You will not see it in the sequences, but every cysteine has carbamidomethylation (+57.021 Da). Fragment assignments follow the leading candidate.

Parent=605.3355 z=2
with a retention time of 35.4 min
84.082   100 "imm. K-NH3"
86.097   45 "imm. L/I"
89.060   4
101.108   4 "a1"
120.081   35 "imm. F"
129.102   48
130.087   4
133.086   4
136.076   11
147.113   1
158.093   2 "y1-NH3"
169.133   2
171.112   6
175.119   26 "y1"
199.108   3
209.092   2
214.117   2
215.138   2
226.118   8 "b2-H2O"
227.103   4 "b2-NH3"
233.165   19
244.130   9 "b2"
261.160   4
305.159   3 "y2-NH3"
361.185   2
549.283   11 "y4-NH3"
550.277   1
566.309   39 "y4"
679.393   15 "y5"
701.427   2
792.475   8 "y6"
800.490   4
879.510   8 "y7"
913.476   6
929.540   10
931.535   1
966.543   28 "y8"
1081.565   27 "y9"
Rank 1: KDSSLLPFFR [confident]
Elemental formula: C57H88N14O15
Calculated monoisotopic mass: 1208.6554 Da
Precursor error: +0.9 ppm
Matched intensity: 72%
Source protein: Uncharacterized protein (LMXM_34_4710, E9B700)
Precursor neutral mass: 1208.656 Da
Order not fixed by the main ion series: P7-F9

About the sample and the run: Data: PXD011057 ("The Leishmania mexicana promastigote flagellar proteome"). Sample: Leishmania mexicana MHOM/GT/2001/U1103. Recorded for this sample: run type: fraction series; time: promastigote stage; material: deflagellated cell bodies; extract: detergent-soluble (1% octylglucoside supernatant); fraction: gel slice 3. Digested with trypsin. Spectra were acquired on Q Exactive.